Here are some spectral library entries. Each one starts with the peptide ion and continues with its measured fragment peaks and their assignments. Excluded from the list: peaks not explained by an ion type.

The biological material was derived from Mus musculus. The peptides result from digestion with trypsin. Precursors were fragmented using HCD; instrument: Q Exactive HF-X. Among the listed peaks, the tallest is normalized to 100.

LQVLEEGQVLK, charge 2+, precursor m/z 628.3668
101.071	25	imm(Q)
102.055	31	imm(E)
129.103	95	y1-H2O
130.087	17	y1-NH3
147.113	32	y1
225.123	29	b2-NH3
242.150	100	b2
341.219	30	b3
544.350	16	y5
802.431	27	y7
915.521	39	y8
1014.588	57	y9
How sure: firm